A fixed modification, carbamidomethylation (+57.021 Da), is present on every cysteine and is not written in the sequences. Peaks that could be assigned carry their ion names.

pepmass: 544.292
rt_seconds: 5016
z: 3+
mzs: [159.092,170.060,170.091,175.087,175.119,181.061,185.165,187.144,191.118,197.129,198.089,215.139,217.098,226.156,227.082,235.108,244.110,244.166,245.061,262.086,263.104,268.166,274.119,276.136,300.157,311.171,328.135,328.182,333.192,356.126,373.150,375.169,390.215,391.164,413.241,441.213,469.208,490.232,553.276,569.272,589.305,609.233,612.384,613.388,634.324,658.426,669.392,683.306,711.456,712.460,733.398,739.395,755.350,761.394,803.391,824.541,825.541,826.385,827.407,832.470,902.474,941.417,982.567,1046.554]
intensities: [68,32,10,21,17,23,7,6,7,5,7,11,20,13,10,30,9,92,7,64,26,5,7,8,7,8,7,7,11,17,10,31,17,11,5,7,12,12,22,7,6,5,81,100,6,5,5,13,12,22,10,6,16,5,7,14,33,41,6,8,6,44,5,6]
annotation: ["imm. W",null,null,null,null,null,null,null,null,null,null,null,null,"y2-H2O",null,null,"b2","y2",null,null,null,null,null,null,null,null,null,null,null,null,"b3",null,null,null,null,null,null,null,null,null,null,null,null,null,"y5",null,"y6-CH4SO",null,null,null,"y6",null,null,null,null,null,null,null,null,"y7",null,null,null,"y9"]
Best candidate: WGEIVDVVVM[+15.9949]KDPK - 0.99
Elemental formula: C74H119N17O22S | Monoisotopic mass: 1629.8436 Da | Backbone bonds with an ion: 7 of 13 | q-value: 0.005 | Observed mass: 1629.854 Da | Order not fixed by the main ion series: W1-G2, I4-V5, D6-V7, M10-D12, P13-K14
Likely co-fragmented peptide: NM[+15.9949]LVPGLLGR (2+, m/z 543.31): 175.12 (y1) | 262.09 (b2) | 375.17 (b3) | 612.38 (y6) | 711.46 (y7) | 824.54 (y8)

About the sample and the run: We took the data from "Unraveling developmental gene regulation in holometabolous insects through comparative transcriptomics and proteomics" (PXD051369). Derived from Bombyx mori. Proteins were subjected to digestion with trypsin. Mass spectrometer: Orbitrap Exploris 480. Fragmentation method: HCD.